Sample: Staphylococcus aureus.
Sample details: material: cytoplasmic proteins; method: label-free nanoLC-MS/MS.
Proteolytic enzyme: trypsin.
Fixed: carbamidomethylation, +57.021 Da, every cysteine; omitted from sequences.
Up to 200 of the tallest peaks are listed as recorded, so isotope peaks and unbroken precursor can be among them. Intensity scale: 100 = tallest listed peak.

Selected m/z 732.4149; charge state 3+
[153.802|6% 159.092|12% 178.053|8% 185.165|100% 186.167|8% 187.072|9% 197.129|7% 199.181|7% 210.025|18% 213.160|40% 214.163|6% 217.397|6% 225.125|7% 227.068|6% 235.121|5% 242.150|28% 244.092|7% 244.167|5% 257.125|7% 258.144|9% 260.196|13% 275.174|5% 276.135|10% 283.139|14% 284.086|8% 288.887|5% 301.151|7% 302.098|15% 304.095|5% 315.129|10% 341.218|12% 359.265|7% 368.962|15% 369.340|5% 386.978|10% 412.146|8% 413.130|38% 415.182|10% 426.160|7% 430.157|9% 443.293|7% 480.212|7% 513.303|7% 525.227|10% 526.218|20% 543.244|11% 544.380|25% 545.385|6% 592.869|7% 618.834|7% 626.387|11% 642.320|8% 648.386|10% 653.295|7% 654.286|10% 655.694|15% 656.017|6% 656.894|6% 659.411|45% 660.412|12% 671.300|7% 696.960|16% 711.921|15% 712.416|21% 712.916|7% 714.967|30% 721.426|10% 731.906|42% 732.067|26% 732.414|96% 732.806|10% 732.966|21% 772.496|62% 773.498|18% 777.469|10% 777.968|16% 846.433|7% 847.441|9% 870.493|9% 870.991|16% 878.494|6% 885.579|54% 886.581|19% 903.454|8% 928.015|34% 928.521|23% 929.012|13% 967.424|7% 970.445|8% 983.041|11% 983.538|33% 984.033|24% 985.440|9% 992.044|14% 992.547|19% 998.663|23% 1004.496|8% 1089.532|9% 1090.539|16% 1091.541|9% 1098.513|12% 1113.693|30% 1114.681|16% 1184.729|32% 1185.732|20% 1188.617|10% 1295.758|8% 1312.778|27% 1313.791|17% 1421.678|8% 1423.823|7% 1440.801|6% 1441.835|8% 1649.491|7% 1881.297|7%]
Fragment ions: 260.20 (y2 +IK), 359.27 (y3 +V), 544.38 (y5 +GK), 659.41 (y6 +D), 772.50 (y7 +I), 885.58 (y8 +L), 443.29 (y8^2), 998.66 (y9 +I), 1113.69 (y10 +D), 1184.73 (y11 +A), 592.87 (y11^2), 1312.78 (y12 +Q), 656.89 (y12^2), 777.47 (y14^2 +LQ), 870.49 (y16^2 +GE), 928.02 (y17^2 +N[Deamidated]), 992.04 (y18^2 +Q), 213.16 (b2 +VL), 341.22 (b3 +Q), 642.32 (b6 +N[Deamidated]GE), 1295.76 (y12-NH3), 648.39 (y12-NH3^2), 1423.82 (y13-NH3), 711.92 (y13-H2O^2), 712.42 (y13-NH3^2), 983.04 (y18-H2O^2), 983.54 (y18-NH3^2), 185.17 (a2), 732.41 (parent^3), 187.07 (internal GE), 242.15 (internal LQ), 244.09 (internal QN[Deamidated]), 257.13 (internal QQ), 301.15 (internal DGK), 302.10 (internal N[Deamidated]GE), 315.13 (internal QAD), 415.18 (internal N[Deamidated]GEL), 430.16 (internal QN[Deamidated]GE), 186.17 (a2+i), 214.16 (b2+i), 545.39 (y5+i), 660.41 (y6+i), 712.92 (y13-NH3^2+i), 773.50 (y7+i), 777.97 (y14^2+i), 870.99 (y16^2+i), 886.58 (y8+i), 928.52 (y17^2+i), 984.03 (y18-NH3^2+i), 992.55 (y18^2+i), 1185.73 (y11+i), 1313.79 (y12+i)
Peptide: VLQN[Deamidated]GELQQADILIDGKVIK
How sure: 0.75
Other possibilities: VLQNGELQ[Deamidated]QADILIDGKVIK 0.20
The site of the modification is ambiguous.
Protein match: Dihydroorotase (pyrC, P65905)